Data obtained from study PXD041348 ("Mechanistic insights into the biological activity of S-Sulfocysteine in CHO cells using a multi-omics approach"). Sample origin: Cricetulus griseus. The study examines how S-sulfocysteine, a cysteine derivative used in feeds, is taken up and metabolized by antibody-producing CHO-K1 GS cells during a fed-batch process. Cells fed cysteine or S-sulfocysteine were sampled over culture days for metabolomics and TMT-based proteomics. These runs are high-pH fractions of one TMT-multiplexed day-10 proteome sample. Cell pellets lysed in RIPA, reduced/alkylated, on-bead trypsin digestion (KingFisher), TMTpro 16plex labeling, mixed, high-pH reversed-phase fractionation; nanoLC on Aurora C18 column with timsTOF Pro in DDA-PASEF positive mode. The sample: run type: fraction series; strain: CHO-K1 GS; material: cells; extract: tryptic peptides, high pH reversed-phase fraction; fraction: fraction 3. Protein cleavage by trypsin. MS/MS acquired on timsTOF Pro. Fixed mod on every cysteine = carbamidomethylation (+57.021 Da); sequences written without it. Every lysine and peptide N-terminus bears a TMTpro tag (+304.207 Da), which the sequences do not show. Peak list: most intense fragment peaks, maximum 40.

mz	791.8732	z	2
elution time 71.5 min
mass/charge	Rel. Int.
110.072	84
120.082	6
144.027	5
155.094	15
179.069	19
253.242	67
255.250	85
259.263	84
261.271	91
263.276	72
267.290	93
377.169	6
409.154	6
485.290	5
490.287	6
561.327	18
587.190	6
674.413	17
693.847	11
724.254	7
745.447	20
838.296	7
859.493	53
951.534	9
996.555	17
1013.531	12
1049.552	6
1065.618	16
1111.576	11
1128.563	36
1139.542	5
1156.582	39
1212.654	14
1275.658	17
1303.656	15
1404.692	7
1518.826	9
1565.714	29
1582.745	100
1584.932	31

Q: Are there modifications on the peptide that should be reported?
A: None to report.

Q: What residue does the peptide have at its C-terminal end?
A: C, that is, cysteine.

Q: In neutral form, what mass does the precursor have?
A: 1581.732 Da. Working: subtract the proton mass 1.00728 from the m/z, then multiply by 2.

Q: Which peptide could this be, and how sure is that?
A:
  NAAIANHCFTC: 99%

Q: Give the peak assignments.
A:
imm. H: 110.072
imm. F: 120.082
y_3-H2O: 409.154
b_2: 490.287
b_3: 561.327
y_4: 587.190
b_4: 674.413
b_10-H2O^2: 693.847
y_5: 724.254
b_5: 745.447
y_6: 838.296
b_6: 859.493
b_7: 996.555
b_8-NH3: 1139.542
b_8: 1156.582
a_9: 1275.658
b_9: 1303.656
b_10: 1404.692
precursor: 1582.745

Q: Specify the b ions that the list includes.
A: b2, b3, b4, b5, b6, b7, b8, b9 and b10.

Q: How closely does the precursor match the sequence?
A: Calculation gives m/z 791.8749, hence an error of -2.2 ppm.

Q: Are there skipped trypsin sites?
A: No.